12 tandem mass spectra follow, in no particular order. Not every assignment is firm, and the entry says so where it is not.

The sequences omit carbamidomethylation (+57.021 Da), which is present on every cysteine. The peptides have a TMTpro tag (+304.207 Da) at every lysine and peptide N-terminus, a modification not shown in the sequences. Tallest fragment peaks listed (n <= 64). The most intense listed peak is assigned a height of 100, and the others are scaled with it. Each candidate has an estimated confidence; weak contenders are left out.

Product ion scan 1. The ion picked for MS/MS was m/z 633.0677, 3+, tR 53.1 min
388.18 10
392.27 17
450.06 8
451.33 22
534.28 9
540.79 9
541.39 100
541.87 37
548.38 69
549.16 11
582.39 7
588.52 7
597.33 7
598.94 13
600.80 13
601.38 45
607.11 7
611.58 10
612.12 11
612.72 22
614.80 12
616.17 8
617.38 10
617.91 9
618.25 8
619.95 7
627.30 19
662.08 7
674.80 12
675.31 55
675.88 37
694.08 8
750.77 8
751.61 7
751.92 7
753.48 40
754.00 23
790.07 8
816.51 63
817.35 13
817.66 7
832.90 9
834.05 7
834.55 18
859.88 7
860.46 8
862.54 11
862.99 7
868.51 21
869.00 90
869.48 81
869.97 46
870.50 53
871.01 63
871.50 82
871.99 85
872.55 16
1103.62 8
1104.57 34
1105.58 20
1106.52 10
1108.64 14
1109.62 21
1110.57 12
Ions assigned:
mz,ion
451.33,y1 +K
548.38,y2 +P
541.39,y4 2+ +TK
598.94,y5 2+ +D
753.48,y8 2+ +PVL
392.27,b1 +S
588.52,b3 +PV
816.51,b5 +LD
675.31,b7 2+ +TK
627.30,parent-H2O 3+
817.35,b5 iso1
Peptide call: SPVLDTKPK (99%)

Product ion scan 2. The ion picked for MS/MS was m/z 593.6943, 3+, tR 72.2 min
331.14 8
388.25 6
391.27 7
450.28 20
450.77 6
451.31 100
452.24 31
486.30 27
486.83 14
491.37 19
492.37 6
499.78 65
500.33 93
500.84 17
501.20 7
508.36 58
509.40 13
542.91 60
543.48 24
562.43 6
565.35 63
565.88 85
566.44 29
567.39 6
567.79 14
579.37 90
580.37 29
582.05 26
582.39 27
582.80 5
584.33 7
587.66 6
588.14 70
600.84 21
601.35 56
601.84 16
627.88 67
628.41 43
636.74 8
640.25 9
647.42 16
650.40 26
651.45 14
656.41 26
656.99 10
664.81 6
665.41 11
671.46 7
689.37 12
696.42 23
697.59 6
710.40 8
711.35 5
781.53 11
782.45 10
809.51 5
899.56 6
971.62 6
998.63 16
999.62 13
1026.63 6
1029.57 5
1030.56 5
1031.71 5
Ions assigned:
mz,ion
451.31,y1 +K
579.37,y2 +Q
650.40,y3 +A
781.53,y4 +M
391.27,y4 2+
491.37,b2 +SV
689.37,b4 +PT
899.56,b6 +PL
450.28,b6 2+
998.63,b7 +V
499.78,b7 2+
565.35,b8 2+ +M
601.35,b9 2+ +A
664.81,b10 2+ +Q
562.43,y2-NH3
671.46,b4-H2O
452.24,y1 iso1
492.37,b2 iso1
580.37,y2 iso1
651.45,y3 iso1
999.62,b7 iso1
Peptide call: SVPTPLVMAQK (99%)

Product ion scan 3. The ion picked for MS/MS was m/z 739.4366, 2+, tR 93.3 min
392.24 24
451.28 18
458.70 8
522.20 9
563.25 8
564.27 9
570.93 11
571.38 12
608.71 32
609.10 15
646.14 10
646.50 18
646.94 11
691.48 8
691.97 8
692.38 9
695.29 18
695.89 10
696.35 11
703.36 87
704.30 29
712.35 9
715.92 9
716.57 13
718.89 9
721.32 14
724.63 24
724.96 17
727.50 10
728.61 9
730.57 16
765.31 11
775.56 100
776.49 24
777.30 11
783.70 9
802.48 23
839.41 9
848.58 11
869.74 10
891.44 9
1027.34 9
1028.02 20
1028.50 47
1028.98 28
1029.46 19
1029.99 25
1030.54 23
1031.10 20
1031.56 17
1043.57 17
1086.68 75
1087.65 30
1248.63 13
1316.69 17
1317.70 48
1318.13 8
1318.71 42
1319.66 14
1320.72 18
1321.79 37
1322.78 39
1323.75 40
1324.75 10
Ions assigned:
mz,ion
563.25,y4
775.56,y6 +VL
1086.68,y9 +PVD
392.24,b1 +S
703.36,b4 +PVD
802.48,b5 +V
1043.57,b7 +LQ
730.57,parent-H2O 2+
704.30,b4 iso1
776.49,y6 iso1
1087.65,y9 iso1
Peptide call: SPVDVLQIFR (98%)

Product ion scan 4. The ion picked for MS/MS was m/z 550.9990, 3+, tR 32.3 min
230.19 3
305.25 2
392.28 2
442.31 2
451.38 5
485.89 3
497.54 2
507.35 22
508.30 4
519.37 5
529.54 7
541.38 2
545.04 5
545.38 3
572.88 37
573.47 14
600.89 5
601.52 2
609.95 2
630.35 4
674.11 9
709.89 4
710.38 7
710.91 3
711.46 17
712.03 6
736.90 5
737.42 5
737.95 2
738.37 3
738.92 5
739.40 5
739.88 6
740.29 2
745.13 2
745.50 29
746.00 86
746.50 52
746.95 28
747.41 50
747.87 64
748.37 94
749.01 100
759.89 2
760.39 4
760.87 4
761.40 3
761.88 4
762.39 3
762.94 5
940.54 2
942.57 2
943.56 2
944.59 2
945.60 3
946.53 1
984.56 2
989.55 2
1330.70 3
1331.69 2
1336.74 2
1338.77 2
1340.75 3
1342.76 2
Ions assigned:
mz,ion
451.38,y1 +K
442.31,y2 2+ +K
485.89,y3 2+ +S
529.54,y4 2+ +S
572.88,y5 2+ +S
630.35,y6 2+ +D
392.28,b1 +S
507.35,b2 +D
600.89,b6 2+
508.30,b2 iso1
Peptide call: SDSSSKK (90%)

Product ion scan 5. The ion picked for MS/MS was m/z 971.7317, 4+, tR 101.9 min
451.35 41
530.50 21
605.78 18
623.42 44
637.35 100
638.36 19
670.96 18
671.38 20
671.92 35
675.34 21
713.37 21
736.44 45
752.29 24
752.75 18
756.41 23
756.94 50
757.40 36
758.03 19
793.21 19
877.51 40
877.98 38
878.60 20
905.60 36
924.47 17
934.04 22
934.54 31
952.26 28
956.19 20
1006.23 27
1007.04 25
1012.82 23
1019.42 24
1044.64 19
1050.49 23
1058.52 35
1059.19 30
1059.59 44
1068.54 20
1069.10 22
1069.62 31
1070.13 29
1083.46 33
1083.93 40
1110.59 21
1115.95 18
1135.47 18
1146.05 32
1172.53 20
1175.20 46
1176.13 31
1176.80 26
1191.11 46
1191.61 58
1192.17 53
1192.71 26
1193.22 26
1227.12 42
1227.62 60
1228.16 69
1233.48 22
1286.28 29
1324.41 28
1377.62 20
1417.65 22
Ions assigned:
mz,ion
451.35,y1 +K
637.35,y2 +W
736.44,y3 +V
1191.61,y17 2+
1227.12,y18 2+ +A
713.37,b3 +YMN
1058.52,b6 +CGQ
1233.48,b18 2+
638.36,y2 iso1
Peptide call: YMNCGQTCIAPDYILCEASLQNQIVWK (90%)

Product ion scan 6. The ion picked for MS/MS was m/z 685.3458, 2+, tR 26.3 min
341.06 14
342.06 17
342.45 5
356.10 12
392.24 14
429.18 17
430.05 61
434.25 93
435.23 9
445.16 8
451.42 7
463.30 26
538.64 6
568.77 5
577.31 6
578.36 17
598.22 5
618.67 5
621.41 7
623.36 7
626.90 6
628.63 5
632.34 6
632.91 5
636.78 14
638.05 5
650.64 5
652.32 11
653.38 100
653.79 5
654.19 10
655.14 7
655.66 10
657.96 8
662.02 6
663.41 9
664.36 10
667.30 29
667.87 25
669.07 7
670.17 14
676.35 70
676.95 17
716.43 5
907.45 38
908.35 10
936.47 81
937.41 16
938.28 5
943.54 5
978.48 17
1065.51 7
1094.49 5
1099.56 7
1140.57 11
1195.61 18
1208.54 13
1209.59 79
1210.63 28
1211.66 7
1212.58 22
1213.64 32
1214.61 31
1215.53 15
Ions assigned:
mz,ion
434.25,y4
907.45,y9
978.48,y10 +A
392.24,b1 +S
463.30,b2 +A
936.47,b7
1094.49,b9 +SA
1195.61,b10 +T
716.43,b5-H2O
445.16,b2-H2O or y9-H2O 2+
676.35,parent-H2O 2+
908.35,y9 iso1
937.41,b7 iso1
Peptide call: SAPSSSDSATR (99%)

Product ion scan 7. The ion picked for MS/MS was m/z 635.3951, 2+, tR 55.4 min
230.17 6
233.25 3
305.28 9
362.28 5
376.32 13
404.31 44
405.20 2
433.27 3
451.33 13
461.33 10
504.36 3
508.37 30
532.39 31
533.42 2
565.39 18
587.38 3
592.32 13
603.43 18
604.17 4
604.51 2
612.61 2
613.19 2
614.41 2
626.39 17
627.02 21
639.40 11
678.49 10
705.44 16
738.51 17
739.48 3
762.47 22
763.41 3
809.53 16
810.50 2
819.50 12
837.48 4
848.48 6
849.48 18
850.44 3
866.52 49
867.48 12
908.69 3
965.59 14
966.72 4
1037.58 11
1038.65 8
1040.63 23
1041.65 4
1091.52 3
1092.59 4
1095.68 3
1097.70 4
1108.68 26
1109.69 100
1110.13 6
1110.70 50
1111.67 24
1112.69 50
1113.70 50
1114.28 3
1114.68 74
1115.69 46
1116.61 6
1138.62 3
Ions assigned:
mz,ion
451.33,y1 +K
376.32,b1 +A
819.50,b6
433.27,y1-H2O
678.49,a5
626.39,parent-H2O 2+
Peptide call: AMGAALK (45%)

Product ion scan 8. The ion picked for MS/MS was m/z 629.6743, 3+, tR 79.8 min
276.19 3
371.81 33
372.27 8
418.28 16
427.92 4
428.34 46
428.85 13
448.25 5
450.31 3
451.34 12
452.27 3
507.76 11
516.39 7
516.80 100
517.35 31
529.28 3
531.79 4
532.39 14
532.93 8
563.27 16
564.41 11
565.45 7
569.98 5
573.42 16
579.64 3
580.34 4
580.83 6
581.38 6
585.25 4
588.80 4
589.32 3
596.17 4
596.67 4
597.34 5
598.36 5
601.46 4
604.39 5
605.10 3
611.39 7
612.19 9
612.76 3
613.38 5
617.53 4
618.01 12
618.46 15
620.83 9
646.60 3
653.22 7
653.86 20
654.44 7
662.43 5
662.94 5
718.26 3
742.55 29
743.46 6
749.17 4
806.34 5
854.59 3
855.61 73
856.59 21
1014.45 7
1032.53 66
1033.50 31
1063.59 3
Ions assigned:
mz,ion
276.19,y2 +TR
448.25,y4 +GD
563.27,y5 +D
662.43,y6 +V
1032.53,y10
516.80,y10 2+
573.42,y11 2+ +L
418.28,b1 +I
742.55,b4 +PNL
371.81,b4 2+
855.61,b5 +L
428.34,b5 2+
569.98,b8 2+ +PEG
662.94,b10 2+ +SV
1014.45,y10-H2O
507.76,y10-H2O 2+
620.83,y12-H2O 2+
611.39,b3-H2O
532.39,b7-H2O 2+
653.86,b10-H2O 2+
601.46,a3
743.46,b4 iso1
856.59,b5 iso1
1033.50,y10 iso1
Peptide call: IPNLLPEGSVDGDTR (99%)

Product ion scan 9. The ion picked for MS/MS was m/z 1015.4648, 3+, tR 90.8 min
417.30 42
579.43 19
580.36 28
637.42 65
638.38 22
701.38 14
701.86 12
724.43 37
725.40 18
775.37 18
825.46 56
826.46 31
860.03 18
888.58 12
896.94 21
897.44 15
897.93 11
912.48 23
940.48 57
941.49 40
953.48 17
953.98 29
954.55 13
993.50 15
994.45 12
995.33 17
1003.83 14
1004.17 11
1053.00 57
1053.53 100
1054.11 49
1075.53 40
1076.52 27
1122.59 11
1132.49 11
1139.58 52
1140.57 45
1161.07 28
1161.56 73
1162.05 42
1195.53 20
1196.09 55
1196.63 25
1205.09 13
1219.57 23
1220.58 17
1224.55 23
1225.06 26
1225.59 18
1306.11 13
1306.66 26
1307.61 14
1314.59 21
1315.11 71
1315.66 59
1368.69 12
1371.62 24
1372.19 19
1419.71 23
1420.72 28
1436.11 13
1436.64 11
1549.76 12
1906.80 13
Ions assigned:
mz,ion
417.30,y3 +LER
580.36,y4 +Y
637.42,y5 +G
724.43,y6 +S
825.46,y7 +T
940.48,y8 +D
1139.58,y10 +QA
912.48,b5
1075.53,b6 +Y
1132.49,b7 +G
1219.57,b8 +S
1306.66,b9 +S
1419.71,b10 +L
896.94,b13 2+ +EED
953.48,b14 2+ +I
1053.00,b16 2+ +QA
1161.07,b18 2+ +DT
1314.59,b21 2+ +SGY
1436.11,b23 2+ +LE
993.50,y9-H2O
1122.59,y10-NH3
1195.53,b19-H2O 2+
638.38,y5 iso1
725.40,y6 iso1
826.46,y7 iso1
941.49,y8 iso1
1076.52,b6 iso1
1140.57,y10 iso1
1220.58,b8 iso1
1307.61,b9 iso1
Peptide call: AYEEDYGSSLEEDIQADTSGYLER (99%)

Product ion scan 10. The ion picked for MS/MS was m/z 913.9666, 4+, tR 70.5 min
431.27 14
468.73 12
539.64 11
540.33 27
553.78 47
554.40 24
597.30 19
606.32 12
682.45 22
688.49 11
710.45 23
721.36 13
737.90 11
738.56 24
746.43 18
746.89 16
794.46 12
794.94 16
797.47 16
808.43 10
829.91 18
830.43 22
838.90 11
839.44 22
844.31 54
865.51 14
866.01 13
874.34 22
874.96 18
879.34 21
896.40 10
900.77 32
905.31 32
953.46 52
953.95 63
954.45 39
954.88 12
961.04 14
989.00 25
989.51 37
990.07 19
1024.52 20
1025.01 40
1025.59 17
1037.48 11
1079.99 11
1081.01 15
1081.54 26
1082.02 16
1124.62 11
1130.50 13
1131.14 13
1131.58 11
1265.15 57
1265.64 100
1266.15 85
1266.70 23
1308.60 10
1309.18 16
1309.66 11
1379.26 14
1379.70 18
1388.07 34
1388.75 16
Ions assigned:
mz,ion
682.45,y16 2+
746.43,y18 2+ +GA
953.95,y22 2+
989.00,y23 2+ +A
1025.01,y24 2+ +A
1081.01,y25 2+ +L
1130.50,y26 2+ +V
1265.64,y29 2+ +PTA
1309.18,y30 2+ +S
1388.07,y32 2+ +GT
606.32,b3 +DSV
721.36,b4 +D
808.43,b5 +S
879.34,b6 +A
1037.48,b8 +GT
1124.62,b9 +S
1082.02,b20 2+
597.30,y6-NH3 or y13 2+
Peptide call: DSVDSAGTSPTAVLAAGEEVGAGGGPGGGRPGAGTPLR (90%)

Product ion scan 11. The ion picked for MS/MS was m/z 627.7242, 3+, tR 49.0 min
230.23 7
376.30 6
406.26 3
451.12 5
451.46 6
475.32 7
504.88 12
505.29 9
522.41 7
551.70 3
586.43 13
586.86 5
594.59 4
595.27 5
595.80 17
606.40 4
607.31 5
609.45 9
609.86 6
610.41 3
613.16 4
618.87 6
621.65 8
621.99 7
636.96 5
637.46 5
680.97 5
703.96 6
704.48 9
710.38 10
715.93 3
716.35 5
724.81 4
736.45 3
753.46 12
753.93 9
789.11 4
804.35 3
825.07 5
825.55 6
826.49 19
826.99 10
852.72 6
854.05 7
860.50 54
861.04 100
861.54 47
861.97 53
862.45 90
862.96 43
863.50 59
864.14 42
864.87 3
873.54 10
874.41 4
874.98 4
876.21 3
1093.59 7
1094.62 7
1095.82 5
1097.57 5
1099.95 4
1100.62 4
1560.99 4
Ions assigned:
mz,ion
451.46,y1 +K
522.41,y2 +A
609.45,y3 +S
710.38,y4 +T
873.54,y5 +Y
703.96,y7 2+ +TK
753.46,y8 2+ +V
376.30,b1 +A
475.32,b2 +V
504.88,b4 2+ +TK
586.43,b5 2+ +Y
636.96,b6 2+ +T
715.93,b8 2+ +SA
621.65,parent-H2O 3+
874.41,y5 iso1
Peptide call: AVTKYTSAK (90%)

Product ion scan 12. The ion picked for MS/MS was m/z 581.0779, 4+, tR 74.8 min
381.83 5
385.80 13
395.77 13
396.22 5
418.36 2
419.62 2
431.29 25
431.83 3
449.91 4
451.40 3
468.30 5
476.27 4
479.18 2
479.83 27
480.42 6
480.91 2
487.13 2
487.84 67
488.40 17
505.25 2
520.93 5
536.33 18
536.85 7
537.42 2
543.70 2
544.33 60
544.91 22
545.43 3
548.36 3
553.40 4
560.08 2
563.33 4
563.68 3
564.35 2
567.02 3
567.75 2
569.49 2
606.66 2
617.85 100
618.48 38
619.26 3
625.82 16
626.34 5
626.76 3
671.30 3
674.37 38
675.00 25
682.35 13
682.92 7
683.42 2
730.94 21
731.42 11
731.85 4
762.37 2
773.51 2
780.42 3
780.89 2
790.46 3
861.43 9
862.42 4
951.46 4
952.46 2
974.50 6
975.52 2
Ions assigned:
mz,ion
451.40,y1 +K
479.83,y6 2+
536.33,y7 2+ +I
617.85,y8 2+ +Y
674.37,y9 2+ +I
505.25,b2 +EA
762.37,b4 +PC
974.50,b6 +VL
544.33,b7 2+ +I
625.82,b8 2+ +Y
682.35,b9 2+ +I
431.29,y5 2+ or b5 2+
487.84,y10 3+ or b6 2+
730.94,y10 2+ or b10 2+
861.43,y5 or b5
975.52,b6 iso1
Peptide call: EAPCVLIYIPDGHTK (90%)

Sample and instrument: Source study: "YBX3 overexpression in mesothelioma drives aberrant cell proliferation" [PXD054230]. Taxonomy: Homo sapiens. The sample: material: cultured cells; mixed conditions: mesothelioma patient-derived cell lines 7T, 8T, 13T and healthy primary control cells. enzyme=trypsin. Tandem mass spectra were obtained on Orbitrap Fusion Lumos by means of CID fragmentation. Expect fragment mass errors of up to 0.5 m/z.